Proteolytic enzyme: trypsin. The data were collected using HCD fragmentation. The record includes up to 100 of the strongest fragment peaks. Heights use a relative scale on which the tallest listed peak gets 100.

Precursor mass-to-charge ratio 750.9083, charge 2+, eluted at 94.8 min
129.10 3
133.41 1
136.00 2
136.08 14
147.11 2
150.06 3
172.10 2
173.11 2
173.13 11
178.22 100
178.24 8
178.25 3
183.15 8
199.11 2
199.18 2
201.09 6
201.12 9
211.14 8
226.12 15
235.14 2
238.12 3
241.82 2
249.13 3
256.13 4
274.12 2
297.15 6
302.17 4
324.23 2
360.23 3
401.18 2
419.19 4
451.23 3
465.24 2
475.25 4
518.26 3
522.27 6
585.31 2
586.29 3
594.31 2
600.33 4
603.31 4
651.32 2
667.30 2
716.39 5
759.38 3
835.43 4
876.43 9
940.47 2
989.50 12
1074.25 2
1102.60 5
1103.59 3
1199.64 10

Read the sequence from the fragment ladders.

Neutral mass 1499.802 Da (precursor m/z 750.9083, 2+).

y-ion ladder, read starting at the C-terminus, from H2O plus a proton (19.018):
y1 147.11: +128.09 = K
y3 360.23: +213.12 = a mass that would fit G + R, or N + V
y4 475.25: +115.02 = D
y5 603.31: +128.06 = Q
y6 716.39: +113.08 = L/I
y7 876.43: +160.04 = C(+57.02)
y8 989.50: +113.07 = L/I
y9 1102.60: +113.10 = L/I
y10 1199.64: +97.04 = P
MH+ exceeds the last y ion by 301.17, corresponding to an unread stretch

b ladder from the N-terminus, baseline proton = 1.007:
b2 201.12: +200.11 = a mass that would fit L/I + S, or T + V
b3 302.17: +101.05 = T

Putting the steps together: [200.11]TPLLC[+57.0215]LQD[213.12]K. This is not a full sequence. Any L could be I.

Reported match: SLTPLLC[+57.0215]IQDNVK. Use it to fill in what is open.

200.11: SL, 200.116 by calculation
213.12: NV, 213.111 by calculation
The peptide's calculated mass is 1499.802 Da.

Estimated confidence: 99%
Assignments: 147.11 = y1; 360.23 = y3; 475.25 = y4; 603.31 = y5; 716.39 = y6; 876.43 = y7; 989.50 = y8; 1102.60 = y9; 1199.64 = y10; 600.33 = y10++; 201.12 = b2; 302.17 = b3; 129.10 = y1-H2O; 585.31 = y5-H2O; 586.29 = y5-NH3; 173.13 = a2; 324.23 = int PLL